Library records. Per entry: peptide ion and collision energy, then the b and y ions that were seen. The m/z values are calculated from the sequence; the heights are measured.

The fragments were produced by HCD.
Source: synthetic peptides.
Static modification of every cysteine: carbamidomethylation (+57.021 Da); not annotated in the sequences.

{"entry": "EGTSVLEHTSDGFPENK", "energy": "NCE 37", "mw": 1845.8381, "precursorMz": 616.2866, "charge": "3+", "peaks": [[131.081, 2, "y2++"], [147.113, 20, "y1"], [187.071, 12, "b2"], [244.129, 26, "y4++"], [261.156, 62, "y2"], [288.119, 3, "b3"], [390.198, 8, "y3"], [487.251, 100, "y4"], [566.257, 20, "y10++"], [630.778, 4, "y11++"], [634.320, 7, "y5"], [687.320, 11, "y12++"], [691.341, 17, "y6"], [736.854, 3, "y13++"], [780.370, 4, "y14++"], [806.368, 9, "y7"], [859.405, 7, "y16++"], [893.400, 19, "y8"], [994.448, 24, "y9"], [1131.506, 9, "y10"], [1213.533, 2, "b12"], [1260.549, 3, "y11"]]}

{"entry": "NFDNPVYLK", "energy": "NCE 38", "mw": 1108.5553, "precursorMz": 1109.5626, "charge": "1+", "peaks": [[147.113, 43, "y1"], [260.197, 24, "y2"], [262.119, 100, "b2"], [377.146, 66, "b3"], [423.260, 36, "y3"], [491.188, 49, "b4"], [588.241, 19, "b5"], [619.381, 30, "y5"]]}

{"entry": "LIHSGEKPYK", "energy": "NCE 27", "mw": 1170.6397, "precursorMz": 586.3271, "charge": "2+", "peaks": [[147.113, 4, "y1"], [227.175, 3, "b2"], [364.234, 19, "b3"], [407.229, 8, "y3"], [451.266, 3, "b4"], [473.243, 100, "y8++"], [513.274, 3, "b9++"], [529.785, 8, "y9++"], [535.324, 3, "y4"], [637.330, 3, "b6"], [721.388, 7, "y6"], [765.425, 5, "b7"], [808.420, 25, "y7"], [945.479, 17, "y8"], [1025.542, 3, "b9"]]}

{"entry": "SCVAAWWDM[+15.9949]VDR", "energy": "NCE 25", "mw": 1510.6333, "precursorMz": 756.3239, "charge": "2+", "peaks": [[175.119, 11, "y1"], [248.070, 59, "b2"], [290.146, 8, "y2"], [347.138, 49, "b3"], [389.214, 3, "y3"], [418.175, 37, "b4"], [419.182, 1, "y6++"], [489.213, 29, "b5"], [536.250, 10, "y4"], [632.793, 6, "y10++"], [651.277, 26, "y5"], [675.292, 17, "b6"], [837.356, 84, "y6"], [861.371, 5, "b7"], [1023.435, 100, "y7"], [1094.472, 77, "y8"], [1165.510, 96, "y9"], [1264.578, 38, "y10"]]}

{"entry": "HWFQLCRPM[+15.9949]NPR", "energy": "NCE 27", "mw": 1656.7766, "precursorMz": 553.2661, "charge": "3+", "peaks": [[175.119, 2, "y1"], [272.172, 2, "y2"], [315.655, 1, "y5++"], [324.146, 34, "b2"], [393.706, 1, "y6++"], [471.214, 2, "b3"], [473.721, 3, "y7++"], [514.748, 3, "b7++"], [530.263, 4, "y8++"], [594.292, 11, "y9++"], [599.273, 2, "b4"], [630.303, 4, "y5"], [667.826, 100, "y10++"], [693.813, 2, "b10++"], [712.357, 2, "b5"], [742.340, 1, "b11++"], [760.866, 83, "y11++"]]}

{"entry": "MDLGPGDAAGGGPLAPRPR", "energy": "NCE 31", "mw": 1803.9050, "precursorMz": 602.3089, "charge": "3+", "peaks": [[175.119, 4, "y1"], [247.075, 40, "b2"], [263.166, 1, "y4++"], [272.172, 3, "y2"], [298.685, 1, "y5++"], [360.159, 7, "b3"], [403.753, 1, "y7++"], [417.180, 5, "b4"], [432.264, 2, "y8++"], [460.775, 5, "y9++"], [489.286, 27, "y10++"], [524.804, 31, "y11++"], [560.323, 50, "y12++"], [617.836, 20, "y13++"], [646.347, 29, "y14++"], [694.873, 94, "y15++"], [723.384, 100, "y16++"], [779.926, 33, "y17++"], [837.440, 20, "y18++"], [977.564, 2, "y10"], [1048.601, 1, "y11"]]}

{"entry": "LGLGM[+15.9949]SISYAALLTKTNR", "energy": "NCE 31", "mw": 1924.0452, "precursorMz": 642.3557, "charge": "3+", "peaks": [[171.113, 27, "b2"], [175.119, 13, "y1"], [284.197, 8, "b3"], [289.162, 3, "y2"], [310.180, 8, "y5++"], [341.218, 5, "b4"], [366.722, 10, "y6++"], [390.210, 13, "y3"], [423.264, 10, "y7++"], [458.782, 5, "y8++"], [488.254, 7, "b5"], [494.301, 6, "y9++"], [518.305, 13, "y4"], [575.286, 5, "b6"], [575.833, 10, "y10++"], [619.349, 100, "y11++"], [619.352, 100, "y5"], [675.891, 26, "y12++"], [688.370, 3, "b7"], [719.407, 53, "y13++"], [732.436, 35, "y6"], [792.924, 20, "y14++"], [821.435, 73, "y15++"], [845.520, 18, "y7"], [877.977, 10, "y16++"], [906.488, 26, "y17++"], [916.557, 17, "y8"], [938.465, 5, "b9"], [987.595, 12, "y9"], [1009.502, 5, "b10"], [1080.539, 4, "b11"], [1150.658, 5, "y10"], [1237.690, 12, "y11"]]}

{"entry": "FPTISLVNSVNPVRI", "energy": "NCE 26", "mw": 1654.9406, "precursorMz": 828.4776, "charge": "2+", "peaks": [[245.128, 31, "b2"], [288.203, 24, "y2"], [346.176, 51, "b3"], [387.271, 3, "y3"], [459.260, 37, "b4"], [484.324, 79, "y4"], [499.293, 1, "y9++"], [546.292, 24, "b5"], [598.367, 51, "y5"], [655.893, 2, "y12++"], [659.376, 24, "b6"], [697.436, 36, "y6"], [706.417, 5, "y13++"], [754.943, 61, "y14++"], [758.445, 24, "b7"], [762.930, 68, "b14++"], [784.468, 33, "y7"], [872.488, 9, "b8"], [898.510, 96, "y8"], [959.520, 5, "b9"], [997.579, 75, "y9"], [1058.588, 6, "b10"], [1110.663, 36, "y10"], [1172.631, 14, "b11"], [1197.695, 100, "y11"], [1310.779, 22, "y12"], [1368.752, 3, "b13"], [1411.827, 26, "y13"], [1508.880, 2, "y14"]]}

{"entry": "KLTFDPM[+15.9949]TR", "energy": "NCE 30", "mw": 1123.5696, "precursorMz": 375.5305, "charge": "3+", "peaks": [[175.119, 42, "y1"], [242.186, 24, "b2"], [260.631, 100, "y4++"], [276.167, 55, "y2"], [343.234, 26, "b3"], [423.202, 53, "y3"], [490.302, 21, "b4"], [520.255, 64, "y4"], [605.329, 42, "b5"], [702.382, 2, "b6"]]}

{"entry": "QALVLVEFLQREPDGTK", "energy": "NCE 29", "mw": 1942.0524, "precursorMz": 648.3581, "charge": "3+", "peaks": [[147.113, 6, "y1"], [200.103, 13, "b2"], [248.160, 2, "y2"], [305.182, 20, "y3"], [313.187, 13, "b3"], [401.706, 1, "y7++"], [412.255, 3, "b4"], [420.209, 1, "y4"], [465.736, 1, "y8++"], [517.262, 9, "y5"], [522.278, 2, "y9++"], [525.340, 1, "b5"], [595.812, 12, "y10++"], [646.304, 2, "y6"], [660.333, 27, "y11++"], [709.867, 59, "y12++"], [766.409, 100, "y13++"], [802.405, 3, "y7"], [815.944, 36, "y14++"], [872.486, 34, "y15++"], [898.981, 1, "b16++"], [908.004, 6, "y16++"], [930.464, 3, "y8"], [1043.548, 2, "y9"], [1190.616, 2, "y10"], [1319.659, 2, "y11"], [1418.727, 1, "y12"]]}